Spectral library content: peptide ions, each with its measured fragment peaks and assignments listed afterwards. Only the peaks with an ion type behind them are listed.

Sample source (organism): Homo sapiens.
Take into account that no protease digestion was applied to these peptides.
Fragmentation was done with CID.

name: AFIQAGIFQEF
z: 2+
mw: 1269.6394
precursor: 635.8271
Mz: [191.117, 219.113, 242.150, 277.119, 332.196, 405.176, 423.187, 460.255, 531.292, 570.254, 588.315, 683.339, 684.373, 701.397, 740.360, 811.397, 848.465, 939.456, 976.522, 1105.564]
rel_int: [4, 5, 5, 3, 10, 7, 7, 12, 12, 88, 5, 4, 2, 100, 15, 37, 12, 31, 10, 13]
assignment: ["a2", "b2", "internal IQ", "y2-H2O", "b3", "y3-H2O", "y3", "b4", "b5", "y4", "b6", "y5", "b7-NH3", "b7", "y6", "y7", "b8", "y8", "b9", "b10"]
Assignment confidence: almost certain

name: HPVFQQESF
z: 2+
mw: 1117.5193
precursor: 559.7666
Mz: [166.086, 235.107, 235.119, 253.118, 316.176, 334.187, 345.140, 364.150, 369.190, 382.162, 433.711, 468.222, 477.227, 481.255, 492.209, 510.219, 591.303, 609.315, 620.269, 638.278, 737.373, 785.346, 848.406, 866.415, 884.413, 935.438, 953.447, 963.460]
rel_int: [13, 3, 6, 38, 5, 6, 4, 7, 2, 7, 13, 23, 100, 10, 5, 12, 2, 27, 3, 8, 32, 8, 3, 89, 3, 9, 77, 2]
assignment: ["y1", "y2-H2O", "b2", "y2", "b3-H2O", "b3", "internal QES", "y3-H2O", "b6++", "y3", "b7++", "b8-H2O++", "b8++", "b4", "y4-H2O", "y4", "b5-H2O", "b5", "y5-H2O", "y5", "b6", "y6", "b7-H2O", "b7", "y7", "b8-H2O", "b8", "y8-H2O"]
Assignment confidence: almost certain

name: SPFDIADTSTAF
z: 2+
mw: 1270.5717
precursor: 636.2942
Mz: [237.123, 425.204, 526.252, 560.272, 613.297, 641.280, 712.315, 746.338, 847.385, 940.422, 1035.466, 1088.488, 1106.498]
rel_int: [9, 18, 15, 72, 29, 11, 89, 23, 20, 9, 30, 20, 100]
assignment: ["y2", "y4", "y5", "b5", "b6-H2O", "y6", "y7", "b7", "b8", "y9", "b10", "b11-H2O", "b11"]
Assignment confidence: almost certain

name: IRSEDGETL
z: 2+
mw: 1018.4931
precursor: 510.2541
Mz: [215.139, 233.149, 253.165, 270.192, 401.203, 435.700, 444.706, 469.240, 486.268, 516.230, 601.294, 658.314, 732.305, 750.315, 769.348, 787.358, 870.392, 888.405]
rel_int: [7, 32, 8, 8, 10, 58, 91, 7, 12, 3, 29, 7, 5, 17, 3, 100, 14, 59]
assignment: ["y2-H2O", "y2", "b2-NH3", "b2", "y4-H2O", "b8-H2O++", "b8++", "b4-NH3", "b4", "y5-H2O", "b5", "b6", "y7-H2O", "y7", "b7-H2O", "b7", "b8-H2O", "b8"]
Assignment confidence: almost certain

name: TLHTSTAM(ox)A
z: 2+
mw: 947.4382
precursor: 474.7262
Mz: [219.079, 237.090, 308.126, 352.197, 421.197, 430.202, 442.727, 597.253, 694.352, 712.363]
rel_int: [6, 23, 6, 6, 100, 97, 35, 6, 13, 26]
assignment: ["y2-H2O", "y2", "y3", "b3", "b8-H2O++", "b8++", "precursor-CH4SO++", "y6", "b7-H2O", "b7"]
Assignment confidence: almost certain